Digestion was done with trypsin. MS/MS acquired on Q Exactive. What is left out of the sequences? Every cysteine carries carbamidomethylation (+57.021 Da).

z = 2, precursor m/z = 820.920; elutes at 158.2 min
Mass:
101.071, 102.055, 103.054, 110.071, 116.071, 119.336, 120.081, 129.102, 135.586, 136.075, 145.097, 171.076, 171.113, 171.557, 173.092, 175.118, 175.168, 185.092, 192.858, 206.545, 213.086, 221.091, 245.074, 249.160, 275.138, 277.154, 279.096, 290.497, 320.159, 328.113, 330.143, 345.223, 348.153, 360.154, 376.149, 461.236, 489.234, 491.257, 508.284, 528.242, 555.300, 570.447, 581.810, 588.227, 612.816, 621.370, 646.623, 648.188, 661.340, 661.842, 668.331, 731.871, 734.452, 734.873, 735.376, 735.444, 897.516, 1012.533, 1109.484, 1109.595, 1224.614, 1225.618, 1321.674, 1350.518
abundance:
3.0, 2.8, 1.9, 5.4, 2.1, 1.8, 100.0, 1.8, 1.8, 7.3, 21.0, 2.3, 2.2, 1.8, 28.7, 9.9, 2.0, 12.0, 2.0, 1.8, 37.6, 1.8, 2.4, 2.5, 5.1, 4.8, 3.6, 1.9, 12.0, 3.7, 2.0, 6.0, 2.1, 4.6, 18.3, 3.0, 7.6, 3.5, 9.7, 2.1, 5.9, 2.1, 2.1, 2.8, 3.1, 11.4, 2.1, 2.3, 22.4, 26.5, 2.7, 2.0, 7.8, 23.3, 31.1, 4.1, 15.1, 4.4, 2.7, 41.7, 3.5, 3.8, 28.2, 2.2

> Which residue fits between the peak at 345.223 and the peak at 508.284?
Observed difference: 163.061. Matching residue: tyrosine (Y). Residue mass: 163.063.

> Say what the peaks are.
175.118 (y1+ +R) | 345.223 (y3+ +GL) | 508.284 (y4+ +Y) | 621.370 (y5+ +I) | 734.452 (y6+ +L) | 897.516 (y7+ +Y) | 1012.533 (y8+ +D) | 1109.595 (y9+ +P) | 555.300 (y9++) | 1224.614 (y10+ +D) | 612.816 (y10++) | 1321.674 (y11+ +P) | 661.340 (y11++) | 734.873 (y12++ +F) | 173.092 (b2+ +TA) | 320.159 (b3+ +F) | 491.257 (y4-NH3+) | 145.097 (a2+) | 171.113 (GL internal) | 185.092 (PD-CO internal) | 213.086 (PD internal) | 221.091 (YG internal) | 249.160 (YL-CO internal) | 277.154 (YL internal) | 279.096 (DY internal) | 328.113 (DPD internal) | 360.154 (FPD internal) | 376.149 (PDY internal) | 489.234 (PDYL internal) | 588.227 (PDPDY internal) | 120.081 (imm(F)) | 136.075 (imm(Y)) | 661.842 (y11++ isotope) | 735.376 (y12++ isotope) | 1225.618 (y10+ isotope)

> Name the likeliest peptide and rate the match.
TAFPDPDYLIYGLR
Confidence: confident
Alternative assignments: n/a

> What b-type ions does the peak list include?
b2 and b3.

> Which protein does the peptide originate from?
Uncharacterized protein (Bm10521, A0A4E9FPK5), residues 30 to 43 (not unique: other genes encoding it, 1).

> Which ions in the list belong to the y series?
y1, y3, y4, y5, y6, y7, y8, y9, y10, y11 and y12.